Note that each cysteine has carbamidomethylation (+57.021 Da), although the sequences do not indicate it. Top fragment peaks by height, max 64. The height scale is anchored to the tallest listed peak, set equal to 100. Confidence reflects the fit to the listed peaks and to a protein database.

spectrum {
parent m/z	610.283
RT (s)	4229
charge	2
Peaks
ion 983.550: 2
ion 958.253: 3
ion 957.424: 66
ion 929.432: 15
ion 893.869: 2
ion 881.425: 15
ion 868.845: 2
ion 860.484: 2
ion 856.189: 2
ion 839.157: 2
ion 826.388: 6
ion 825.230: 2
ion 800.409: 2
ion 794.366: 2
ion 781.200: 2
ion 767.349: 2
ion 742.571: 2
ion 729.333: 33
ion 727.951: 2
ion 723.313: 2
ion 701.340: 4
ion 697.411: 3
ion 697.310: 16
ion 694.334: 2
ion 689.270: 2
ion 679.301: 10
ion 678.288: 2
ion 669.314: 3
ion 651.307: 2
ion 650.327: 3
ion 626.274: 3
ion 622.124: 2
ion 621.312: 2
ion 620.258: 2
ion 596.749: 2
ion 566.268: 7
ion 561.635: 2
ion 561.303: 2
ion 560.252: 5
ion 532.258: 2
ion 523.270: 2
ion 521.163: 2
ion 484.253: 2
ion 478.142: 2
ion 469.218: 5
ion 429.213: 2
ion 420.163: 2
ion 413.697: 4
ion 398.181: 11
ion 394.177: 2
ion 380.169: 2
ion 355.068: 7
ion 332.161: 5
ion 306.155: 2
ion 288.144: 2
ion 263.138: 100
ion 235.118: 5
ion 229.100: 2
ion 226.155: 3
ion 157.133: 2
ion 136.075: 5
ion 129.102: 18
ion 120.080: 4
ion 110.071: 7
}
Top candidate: YPHPAYPMPF
Match confidence: 0.95
Modified residues: none
Chemical formula: C61H78N12O13S
Calculated mass: 1218.5532 Da
Cleavages seen: 5 of 9
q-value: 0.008
Measured neutral mass: 1218.551 Da
Stretches of unproven order: Y1-H3, P4-A5, P9-F10
Annotated peaks: 263.14 [y2], 957.42 [b8], 729.33 [b6], 929.43 [a8], 398.18 [b3], 110.07 [H immonium], 566.27 [b5], 826.39 [b7], 235.12 [int(PH)], 560.25 [int(PAYPM)], 332.16 [int(PAY)], 469.22 [int(HPAY)], 136.08 [Y immonium], 413.70 [b7 2+], 701.34 [a6], 120.08 [F immonium], 306.16 [int(HPA)], 380.17 [b3-H2O], 429.21 [int(PAYP)], 394.18 [y3], 229.10 [int(PM)]

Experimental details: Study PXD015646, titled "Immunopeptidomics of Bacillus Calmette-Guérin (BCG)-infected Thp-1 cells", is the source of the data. Sample conditions: organism: Homo sapiens infected with Mycobacterium bovis BCG; strain: THP-1; material: macrophage-like cells (PMA-differentiated); treatment: infection with BCG-GFP; extract: HLA class I-bound peptides (W6/32 immunoprecipitation); fraction: pooled even HPLC fractions. No enzymatic digestion preceded the measurement of these peptides. MS/MS acquired on Orbitrap Fusion Lumos.